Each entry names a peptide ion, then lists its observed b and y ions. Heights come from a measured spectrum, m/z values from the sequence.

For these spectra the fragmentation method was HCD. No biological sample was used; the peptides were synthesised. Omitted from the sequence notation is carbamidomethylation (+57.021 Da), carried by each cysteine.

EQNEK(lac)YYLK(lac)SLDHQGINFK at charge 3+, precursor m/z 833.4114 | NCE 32
ion 147.113: 31 <y1>
ion 258.108: 40 <b2>
ion 261.158: 2 <y4 2+>
ion 294.181: 28 <y2>
ion 372.151: 12 <b3>
ion 408.224: 30 <y3>
ion 422.227: 7 <y7 2+>
ion 501.194: 2 <b4>
ion 514.222: 1 <b7 2+>
ion 521.308: 1 <y4>
ion 536.283: 16 <y9 2+>
ion 578.330: 26 <y5>
ion 579.799: 12 <y10 2+>
ion 670.822: 14 <b9 2+>
ion 679.857: 32 <y11 2+>
ion 701.310: 1 <b5>
ion 706.388: 10 <y6>
ion 714.338: 5 <b10 2+>
ion 736.399: 27 <y12 2+>
ion 817.930: 100 <y13 2+>
ion 828.394: 3 <b12 2+>
ion 843.447: 19 <y7>
ion 864.373: 3 <b6>
ion 899.462: 68 <y14 2+>
ion 958.474: 22 <y8>
ion 960.952: 4 <b14 2+>
ion 999.520: 15 <y15 2+>
ion 1027.437: 1 <b7>
ion 1064.042: 17 <y16 2+>
ion 1071.558: 21 <y9>
ion 1158.590: 28 <y10>
ion 1358.706: 14 <y11>
ion 1427.669: 5 <b10>
ion 1471.790: 5 <y12>

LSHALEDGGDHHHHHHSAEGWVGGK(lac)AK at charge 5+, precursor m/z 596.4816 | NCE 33
ion 147.113: 54 <y1>
ion 178.108: 11 <y5 3+>
ion 201.123: 42 <b2>
ion 338.182: 38 <b3>
ion 515.231: 25 <b14 3+>
ion 560.917: 10 <b15 3+>
ion 635.284: 10 <b12 2+>
ion 659.293: 100 <b18 3+>
ion 783.341: 8 <b21 3+>
ion 786.887: 6 <y14 2+>
ion 817.457: 12 <y7>
ion 835.371: 11 <b23 3+>
ion 840.872: 21 <b15 2+>

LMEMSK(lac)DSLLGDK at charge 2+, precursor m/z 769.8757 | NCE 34
ion 147.113: 16 <y1>
ion 245.132: 78 <b2>
ion 262.140: 15 <y2>
ion 319.161: 69 <y3>
ion 374.174: 53 <b3>
ion 374.198: 4 <y7 2+>
ion 432.245: 60 <y4>
ion 517.772: 8 <y9 2+>
ion 545.329: 16 <y5>
ion 632.361: 46 <y6>
ion 713.334: 4 <y12 2+>
ion 747.388: 70 <y7>
ion 947.504: 36 <y8>
ion 1034.536: 100 <y9>
ion 1165.577: 66 <y10>
ion 1277.612: 11 <b11>
ion 1294.620: 75 <y11>
ion 1425.660: 12 <y12>

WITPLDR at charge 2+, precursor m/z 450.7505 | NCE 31
ion 175.119: 35 <y1>
ion 250.645: 4 <y4 2+>
ion 290.146: 2 <y2>
ion 300.171: 14 <b2>
ion 301.169: 3 <y5 2+>
ion 401.218: 4 <b3>
ion 403.230: 7 <y3>
ion 500.283: 62 <y4>
ion 601.330: 100 <y5>
ion 611.355: 1 <b5>
ion 714.414: 29 <y6>

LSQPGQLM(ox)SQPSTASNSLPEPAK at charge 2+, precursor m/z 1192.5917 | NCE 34
ion 147.113: 12 <y1>
ion 218.150: 6 <y2>
ion 315.203: 81 <y3>
ion 426.235: 8 <b4>
ion 444.245: 8 <y4>
ion 541.298: 100 <y5>
ion 654.382: 11 <y6>
ion 741.414: 8 <y7>
ion 942.489: 9 <y9>
ion 1013.526: 14 <y10>
ion 1028.504: 14 <y20 2+>
ion 1298.659: 86 <y13>
ion 1513.749: 18 <y15>

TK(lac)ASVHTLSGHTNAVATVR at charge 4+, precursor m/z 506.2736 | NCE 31
ion 175.119: 62 <y1>
ion 187.108: 4 <b3 2+>
ion 223.640: 2 <y4 2+>
ion 302.171: 52 <b2>
ion 304.171: 2 <b8 3+>
ion 348.687: 22 <b6 2+>
ion 365.714: 2 <y7 2+>
ion 373.208: 18 <b3>
ion 375.235: 28 <y3>
ion 397.875: 3 <b11 3+>
ion 399.211: 23 <b7 2+>
ion 416.238: 9 <y8 2+>
ion 431.558: 4 <b12 3+>
ion 446.272: 100 <y4>
ion 455.753: 2 <b8 2+>
ion 460.240: 15 <b4>
ion 469.572: 15 <b13 3+>
ion 488.595: 15 <y14 3+>
ion 493.251: 21 <b14 3+>
ion 513.278: 4 <y10 2+>
ion 545.341: 51 <y5>
ion 550.629: 7 <y16 3+>
ion 556.794: 23 <y11 2+>
ion 559.309: 3 <b5>
ion 574.308: 54 <y17 3+>
ion 583.636: 1 <b17 3+>
ion 596.309: 1 <b11 2+>
ion 613.336: 16 <y12 2+>
ion 616.378: 59 <y6>
ion 641.013: 9 <y18 3+>
ion 663.860: 33 <y13 2+>
ion 696.367: 3 <b6>
ion 703.855: 7 <b13 2+>
ion 730.421: 76 <y7>
ion 732.389: 11 <y14 2+>
ion 739.373: 5 <b14 2+>
ion 781.924: 5 <y15 2+>
ion 797.415: 1 <b7>
ion 825.440: 5 <y16 2+>
ion 831.468: 44 <y8>
ion 860.958: 1 <y17 2+>
ion 968.527: 4 <y9>
ion 1025.549: 4 <y10>
ion 1054.553: 3 <b10>
ion 1112.581: 6 <y11>
ion 1225.665: 2 <y12>
ion 1326.712: 1 <y13>

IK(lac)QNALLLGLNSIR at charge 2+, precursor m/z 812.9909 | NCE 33
ion 175.119: 27 <y1>
ion 288.203: 5 <y2>
ion 314.207: 55 <b2>
ion 375.235: 5 <y3>
ion 442.266: 11 <b3>
ion 489.278: 12 <y4>
ion 556.309: 4 <b4>
ion 602.362: 7 <y5>
ion 627.346: 15 <b5>
ion 659.383: 66 <y6>
ion 740.430: 7 <b6>
ion 772.468: 57 <y7>
ion 885.552: 70 <y8>
ion 998.636: 54 <y9>
ion 1069.673: 35 <y10>
ion 1183.716: 60 <y11>
ion 1311.774: 100 <y12>

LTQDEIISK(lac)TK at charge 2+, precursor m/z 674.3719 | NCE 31
ion 147.113: 14 <y1>
ion 215.139: 44 <b2>
ion 248.160: 25 <y2>
ion 343.198: 4 <b3>
ion 381.242: 2 <y6 2+>
ion 448.277: 17 <y3>
ion 458.225: 18 <b4>
ion 503.277: 2 <y8 2+>
ion 535.309: 100 <y4>
ion 567.306: 8 <y9 2+>
ion 587.267: 20 <b5>
ion 601.319: 3 <b10 2+>
ion 617.830: 4 <y10 2+>
ion 648.393: 98 <y5>
ion 700.351: 8 <b6>
ion 761.477: 52 <y6>
ion 813.435: 1 <b7>
ion 890.519: 34 <y7>
ion 900.467: 2 <b8>
ion 1005.546: 77 <y8>
ion 1133.605: 27 <y9>
ion 1201.631: 1 <b10>
ion 1234.652: 12 <y10>

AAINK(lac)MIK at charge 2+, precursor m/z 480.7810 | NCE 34
ion 143.081: 32 <b2>
ion 147.113: 83 <y1>
ion 256.166: 8 <b3>
ion 260.197: 22 <y2>
ion 370.208: 5 <b4>
ion 391.237: 19 <y3>
ion 591.353: 29 <y4>
ion 701.365: 7 <b6>
ion 705.396: 100 <y5>
ion 818.480: 64 <y6>
ion 889.518: 22 <y7>